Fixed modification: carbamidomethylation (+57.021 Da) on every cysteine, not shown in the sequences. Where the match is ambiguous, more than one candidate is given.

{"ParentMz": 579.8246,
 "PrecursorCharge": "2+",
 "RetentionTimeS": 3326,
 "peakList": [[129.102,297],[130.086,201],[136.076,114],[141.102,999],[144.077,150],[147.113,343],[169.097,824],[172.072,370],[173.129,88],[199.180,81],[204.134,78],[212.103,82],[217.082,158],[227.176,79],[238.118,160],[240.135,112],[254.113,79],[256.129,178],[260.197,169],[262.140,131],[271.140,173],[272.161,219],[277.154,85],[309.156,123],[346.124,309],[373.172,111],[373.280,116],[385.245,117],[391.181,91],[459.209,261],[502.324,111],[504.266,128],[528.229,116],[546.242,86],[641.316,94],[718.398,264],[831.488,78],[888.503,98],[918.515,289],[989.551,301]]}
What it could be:
1. NGVSAIIIEDK (very likely)
Elemental formula: C50H87N13O18
Error: +4.7 ppm
Intensity explained: 32%
Observed mass: 1157.635 Da
Order not fixed by the main ion series: N1-G2, S4-I7
Explained peaks:
ion	m/z
b2	172.07
y1	147.11
y1-H2O	129.10
internal SAI	272.16
y1-NH3	130.09
b3	271.14
a2	144.08
y2	262.14
y4	504.27
internal SAII	385.25
y3-H2O	373.17
y8	888.50
y3	391.18
b3-NH3	254.11
Likely interfering peptide: APASISEELIK, charge 2, m/z 579.32; its peaks: b2 169.10, b3 240.14, y2 260.20, y3 373.28, y4 502.32, y6 718.40, y7 831.49, y8 918.52, y9 989.55

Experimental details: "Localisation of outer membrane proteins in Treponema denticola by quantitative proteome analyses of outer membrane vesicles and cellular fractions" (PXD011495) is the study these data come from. Organism(s): Treponema denticola ATCC 35405. Sample conditions: strain: ATCC 35405. Protein cleavage by trypsin. Instrument | Q Exactive.